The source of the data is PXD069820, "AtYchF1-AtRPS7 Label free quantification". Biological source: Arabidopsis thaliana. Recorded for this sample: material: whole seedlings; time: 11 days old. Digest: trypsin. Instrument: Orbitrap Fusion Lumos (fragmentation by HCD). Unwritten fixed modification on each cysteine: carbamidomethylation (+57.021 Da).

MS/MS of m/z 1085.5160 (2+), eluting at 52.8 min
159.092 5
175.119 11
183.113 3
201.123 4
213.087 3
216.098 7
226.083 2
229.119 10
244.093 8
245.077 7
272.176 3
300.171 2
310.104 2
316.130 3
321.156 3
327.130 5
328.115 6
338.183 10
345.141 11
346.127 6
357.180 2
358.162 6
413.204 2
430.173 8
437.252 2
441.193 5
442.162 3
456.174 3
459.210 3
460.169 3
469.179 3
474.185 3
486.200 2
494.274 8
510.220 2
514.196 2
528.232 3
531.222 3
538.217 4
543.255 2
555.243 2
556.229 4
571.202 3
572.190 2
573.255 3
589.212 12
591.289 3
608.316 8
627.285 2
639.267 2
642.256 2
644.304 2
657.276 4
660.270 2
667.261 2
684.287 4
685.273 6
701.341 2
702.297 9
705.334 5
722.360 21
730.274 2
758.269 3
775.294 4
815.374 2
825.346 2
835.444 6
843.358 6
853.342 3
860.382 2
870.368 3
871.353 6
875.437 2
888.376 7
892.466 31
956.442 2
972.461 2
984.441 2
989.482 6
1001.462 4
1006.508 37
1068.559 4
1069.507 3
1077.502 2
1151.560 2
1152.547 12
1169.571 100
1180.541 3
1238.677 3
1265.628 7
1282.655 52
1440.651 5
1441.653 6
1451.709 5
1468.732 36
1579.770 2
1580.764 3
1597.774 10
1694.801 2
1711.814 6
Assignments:
ion	m/z
y1 +R	175.119
y2 +Y	338.183
y3 +V	437.252
y4 +G	494.274
y5 +N	608.316
y6 +N	722.360
y7 +I	835.444
y8 +G	892.466
y9 +N	1006.508
y10 +Y	1169.571
y11 +I	1282.655
y12 +W	1468.732
y13 +E	1597.774
y14 +N	1711.814
b2 +ID	229.119
b3 +E	358.162
b4 +T	459.210
b5 +N	573.255
b6 +E	702.297
b7 +W	888.376
b8 +I	1001.462
y2-NH3	321.156
y5-NH3	591.289
y6-NH3	705.334
y8-NH3	875.437
y9-NH3	989.482
y10-NH3	1152.547
y11-NH3	1265.628
y12-NH3	1451.709
y13-H2O	1579.770
y13-NH3	1580.764
y14-NH3	1694.801
b5-H2O	555.243
b5-NH3	556.229
b6-H2O	684.287
b6-NH3	685.273
b7-H2O	870.368
b7-NH3	871.353
b8-NH3	984.441
a2	201.123
a7	860.382
int TN	216.098
int NE-H2O	226.083
int NE	244.093
int DE	245.077
int WI-CO	272.176
int WI	300.171
int EW	316.130
int ETN-H2O	327.130
int DET-H2O	328.115
int ETN	345.141
int DET	346.127
int NEW	430.173
int DETN	460.169
int ETNE	474.185
int TNEW	531.222
int NEWI	543.255
imm. W	159.092
Best hit: IDETNEWIYNGINNGVYR (99%)
Calculated mass: 2169.0127 Da | Explained intensity: 81% | Order not fixed by the main ion series: I1-D2